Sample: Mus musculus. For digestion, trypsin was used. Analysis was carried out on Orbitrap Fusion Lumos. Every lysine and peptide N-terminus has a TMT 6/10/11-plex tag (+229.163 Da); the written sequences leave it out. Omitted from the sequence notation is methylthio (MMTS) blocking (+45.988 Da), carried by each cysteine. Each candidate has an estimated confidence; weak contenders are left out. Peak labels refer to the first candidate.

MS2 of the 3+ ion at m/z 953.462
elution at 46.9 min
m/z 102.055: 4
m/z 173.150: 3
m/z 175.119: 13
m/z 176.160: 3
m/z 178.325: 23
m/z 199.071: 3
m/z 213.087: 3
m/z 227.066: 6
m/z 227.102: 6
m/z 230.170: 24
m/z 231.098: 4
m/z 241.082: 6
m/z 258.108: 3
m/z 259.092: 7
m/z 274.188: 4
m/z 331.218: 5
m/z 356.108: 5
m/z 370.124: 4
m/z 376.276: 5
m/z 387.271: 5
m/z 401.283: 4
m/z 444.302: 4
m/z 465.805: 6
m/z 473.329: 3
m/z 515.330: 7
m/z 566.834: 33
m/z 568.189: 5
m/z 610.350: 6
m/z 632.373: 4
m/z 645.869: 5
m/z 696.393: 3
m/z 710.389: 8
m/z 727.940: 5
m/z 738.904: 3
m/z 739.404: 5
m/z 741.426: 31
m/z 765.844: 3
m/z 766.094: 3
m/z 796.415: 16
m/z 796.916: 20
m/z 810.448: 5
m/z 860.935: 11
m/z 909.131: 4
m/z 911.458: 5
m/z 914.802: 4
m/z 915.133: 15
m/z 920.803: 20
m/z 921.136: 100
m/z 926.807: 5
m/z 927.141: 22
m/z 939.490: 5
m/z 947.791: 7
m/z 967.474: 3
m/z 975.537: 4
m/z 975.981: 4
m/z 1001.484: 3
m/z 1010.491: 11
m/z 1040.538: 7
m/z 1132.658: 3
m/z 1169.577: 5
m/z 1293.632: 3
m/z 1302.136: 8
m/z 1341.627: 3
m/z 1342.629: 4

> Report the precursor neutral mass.
That works out to 2857.364 Da: (m/z − 1.00728) × 3.

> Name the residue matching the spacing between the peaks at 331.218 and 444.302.
Subtraction gives 113.084, which matches the residue mass of leucine or isoleucine (L/I) (113.084).

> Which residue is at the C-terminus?
R, arginine.

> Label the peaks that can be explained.
175.119 y1 +R
274.188 y2 +V
387.271 y3 +L
515.330 y4 +Q
741.426 y6 +PE
331.218 b1 +T
444.302 b2 +L
401.283 b3++ +K
465.805 b4++ +E
1132.658 b6 +SD
566.834 b6++
610.350 b7++ +S
645.869 b8++ +A
710.389 b9++ +E
738.904 b10++ +G
796.415 b11++ +D
860.935 b12++ +E
911.458 b13++ +T
975.981 b14++ +E
1342.629 b20++
810.448 y7-H3PO4
939.490 y8-H3PO4
1040.538 y9-H3PO4
1169.577 y10-H3PO4
1341.627 y12-H3PO4
967.474 b14-NH3++
1010.491 b15-H3PO4++
920.803 prec-H3PO4+++
947.791 prec-NH3+++
213.087 internal ET-H2O
227.102 internal PE
231.098 internal ET
258.108 internal EQ
102.055 Imm-E
230.170 intact tag
739.404 b10++ M+1
796.916 b11++ M+1

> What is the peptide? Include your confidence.
1) TLKESDSAEGDETES[+79.9663]PEQLVR, probability 99%